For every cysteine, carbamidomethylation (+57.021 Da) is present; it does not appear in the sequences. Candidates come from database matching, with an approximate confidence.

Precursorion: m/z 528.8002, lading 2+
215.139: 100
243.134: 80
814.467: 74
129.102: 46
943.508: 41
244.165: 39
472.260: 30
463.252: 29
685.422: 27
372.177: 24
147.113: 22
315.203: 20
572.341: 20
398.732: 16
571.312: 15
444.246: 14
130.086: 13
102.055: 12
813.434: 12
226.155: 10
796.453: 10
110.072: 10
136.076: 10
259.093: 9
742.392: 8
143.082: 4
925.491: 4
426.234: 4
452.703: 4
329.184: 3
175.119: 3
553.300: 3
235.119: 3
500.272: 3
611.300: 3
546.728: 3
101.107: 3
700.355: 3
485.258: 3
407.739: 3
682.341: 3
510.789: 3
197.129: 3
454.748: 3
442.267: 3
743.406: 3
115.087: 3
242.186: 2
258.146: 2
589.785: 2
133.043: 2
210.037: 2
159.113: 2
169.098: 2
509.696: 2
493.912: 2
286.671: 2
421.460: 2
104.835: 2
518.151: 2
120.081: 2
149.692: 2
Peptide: IEELKEAPK
Confidence: 99%
Elemental formula: C47H81N11O16
Calculated mass: 1055.5863 Da
Share of listed intensity explained: 87%
Measured neutral mass: 1055.586 Da
Order taken from the database: none
Assigned peaks:
- 101.107: imm. K
- 102.055: imm. E
- 129.102: y1-H2O
- 130.086: y1-NH3
- 147.113: y1
- 169.098: int(AP)
- 215.139: a2
- 226.155: y2-H2O
- 242.186: int(LK)
- 243.134: b2
- 244.165: y2
- 258.146: int(KE)
- 259.093: int(EE)
- 286.671: y5²⁺
- 315.203: y3
- 329.184: int(KEA)
- 372.177: b3
- 398.732: y7-H2O²⁺
- 407.739: y7²⁺
- 426.234: y4-H2O
- 442.267: int(LKEA)
- 444.246: y4
- 463.252: y8-H2O²⁺
- 472.260: y8²⁺
- 485.258: b4
- 500.272: int(EELK)
- 572.341: y5
- 685.422: y6
- 742.392: b6
- 796.453: y7-H2O
- 813.434: b7
- 814.467: y7
- 925.491: y8-H2O
- 943.508: y8

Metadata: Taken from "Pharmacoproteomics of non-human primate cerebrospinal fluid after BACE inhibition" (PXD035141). The sample is from Macaca mulatta. Peptides were produced with trypsin as the protease. How were the spectra acquired? On Q Exactive, using HCD.